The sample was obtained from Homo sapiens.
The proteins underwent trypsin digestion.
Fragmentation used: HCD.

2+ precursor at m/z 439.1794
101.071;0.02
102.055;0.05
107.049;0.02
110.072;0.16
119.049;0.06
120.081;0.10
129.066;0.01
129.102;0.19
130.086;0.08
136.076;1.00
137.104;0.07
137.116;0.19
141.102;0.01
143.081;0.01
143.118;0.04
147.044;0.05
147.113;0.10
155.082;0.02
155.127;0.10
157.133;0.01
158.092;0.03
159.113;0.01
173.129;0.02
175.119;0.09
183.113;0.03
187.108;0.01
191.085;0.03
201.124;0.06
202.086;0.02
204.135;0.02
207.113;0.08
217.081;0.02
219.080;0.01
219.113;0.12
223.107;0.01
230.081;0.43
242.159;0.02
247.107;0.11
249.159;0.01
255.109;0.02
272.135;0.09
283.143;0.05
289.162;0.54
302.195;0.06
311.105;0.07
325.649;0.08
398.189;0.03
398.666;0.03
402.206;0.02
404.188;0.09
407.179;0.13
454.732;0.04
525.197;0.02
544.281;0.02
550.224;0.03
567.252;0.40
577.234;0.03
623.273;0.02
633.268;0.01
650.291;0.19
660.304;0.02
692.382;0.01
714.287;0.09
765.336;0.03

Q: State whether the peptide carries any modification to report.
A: Modified: yes (oxidation on M2).

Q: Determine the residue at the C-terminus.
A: Arginine, symbol R.

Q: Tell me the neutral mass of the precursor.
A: First m/z − 1.00728, then × 2: 876.344 Da.

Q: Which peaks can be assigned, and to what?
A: 175.119 is y1 +R, 289.162 is y2 +N, 404.188 is y3 +D, 567.252 is y4 +Y, 714.287 is y5 +M[Oxidation], 311.105 is b2 +YM[Oxidation], 158.092 is y1-NH3, 272.135 is y2-NH3, 550.224 is y4-NH3, 650.291 is y5-CH4SO, 247.107 is b2-CH4SO, 525.197 is b4-CH4SO, 407.179 is prec-CH4SO^2, 136.076 is imm(Y)

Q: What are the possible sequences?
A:
1) YM[Oxidation]YDNR, firm, 99%